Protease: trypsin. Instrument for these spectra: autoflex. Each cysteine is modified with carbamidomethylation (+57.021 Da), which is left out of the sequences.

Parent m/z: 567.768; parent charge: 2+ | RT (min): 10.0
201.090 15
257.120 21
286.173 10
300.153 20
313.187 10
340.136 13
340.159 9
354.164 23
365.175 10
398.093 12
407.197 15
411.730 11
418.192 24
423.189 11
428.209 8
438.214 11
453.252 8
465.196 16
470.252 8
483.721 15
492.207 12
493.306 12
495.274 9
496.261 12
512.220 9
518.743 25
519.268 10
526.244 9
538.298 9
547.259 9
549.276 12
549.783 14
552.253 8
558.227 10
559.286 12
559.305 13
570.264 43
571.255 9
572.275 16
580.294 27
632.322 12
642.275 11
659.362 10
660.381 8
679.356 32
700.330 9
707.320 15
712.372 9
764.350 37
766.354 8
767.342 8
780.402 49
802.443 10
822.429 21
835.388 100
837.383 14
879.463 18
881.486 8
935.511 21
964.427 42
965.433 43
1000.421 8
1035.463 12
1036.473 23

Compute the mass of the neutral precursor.
1133.521 Da, which is the difference m/z − 1.00728 multiplied by 2.

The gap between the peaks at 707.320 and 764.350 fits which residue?
Observed difference: 57.030. Matching residue: glycine (G). Residue mass: 57.021.

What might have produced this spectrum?
- VAEAGHYTMR: very high, 99%

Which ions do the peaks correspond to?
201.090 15 n/a
257.120 21 n/a
286.173 10 n/a
300.153 20 b3
313.187 10 n/a
340.136 13 n/a
340.159 9 n/a
354.164 23 y5++
365.175 10 n/a
398.093 12 n/a
407.197 15 y3
411.730 11 n/a
418.192 24 y7++
423.189 11 n/a
428.209 8 b5
438.214 11 n/a
453.252 8 n/a
465.196 16 n/a
470.252 8 n/a
483.721 15 n/a
492.207 12 n/a
493.306 12 n/a
495.274 9 n/a
496.261 12 n/a
512.220 9 n/a
518.743 25 n/a
519.268 10 n/a
526.244 9 n/a
538.298 9 n/a
547.259 9 b6-H2O
549.276 12 n/a
549.783 14 n/a
552.253 8 y4-H2O
558.227 10 n/a
559.286 12 n/a
559.305 13 n/a
570.264 43 y4
571.255 9 n/a
572.275 16 n/a
580.294 27 n/a
632.322 12 n/a
642.275 11 n/a
659.362 10 n/a
660.381 8 n/a
679.356 32 n/a
700.330 9 n/a
707.320 15 y5
712.372 9 n/a
764.350 37 y6
766.354 8 n/a
767.342 8 n/a
780.402 49 n/a
802.443 10 n/a
822.429 21 n/a
835.388 100 y7
837.383 14 n/a
879.463 18 n/a
881.486 8 n/a
935.511 21 n/a
964.427 42 y8
965.433 43 y8 13C
1000.421 8 n/a
1035.463 12 y9
1036.473 23 n/a